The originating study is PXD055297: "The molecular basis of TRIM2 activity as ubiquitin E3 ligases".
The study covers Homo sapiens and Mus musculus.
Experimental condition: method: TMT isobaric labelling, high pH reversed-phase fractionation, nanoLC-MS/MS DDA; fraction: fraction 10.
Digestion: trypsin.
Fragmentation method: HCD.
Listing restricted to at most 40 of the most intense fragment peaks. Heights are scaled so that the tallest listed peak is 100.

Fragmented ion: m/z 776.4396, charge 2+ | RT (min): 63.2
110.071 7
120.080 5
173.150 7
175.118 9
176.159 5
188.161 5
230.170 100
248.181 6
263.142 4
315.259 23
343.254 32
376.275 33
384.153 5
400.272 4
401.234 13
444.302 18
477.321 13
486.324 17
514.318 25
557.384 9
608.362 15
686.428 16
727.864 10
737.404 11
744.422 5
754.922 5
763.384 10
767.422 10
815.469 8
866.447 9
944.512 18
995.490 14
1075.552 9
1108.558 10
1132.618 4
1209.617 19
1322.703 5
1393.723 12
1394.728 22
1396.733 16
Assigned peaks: cleaved tag (230.170), a1 (315.259), b1 (343.254), y1 (376.275), b2 (444.302), y2 (477.321), b3 (557.384), y3 (608.362), b4 (686.428), y4 (737.404), b5 (815.469), y5 (866.447), b6 (944.512), y6 (995.490), b7 (1075.552), y8 (1209.617)
Interpretation: [+229.1629]-ITLEEEMTK[+229.1629]
Confidence: 0.99
Mods: a TMT 6/10/11-plex tag on the N-terminus and a TMT 6/10/11-plex tag on K9 | Elemental formula: C62[13C]8H120N12[15N]2O22S | Theoretical neutral mass: 1550.8631 Da | Error: +1.0 ppm | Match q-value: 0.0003 | Observed mass: 1550.865 Da | Specificity: one end was not made by the enzyme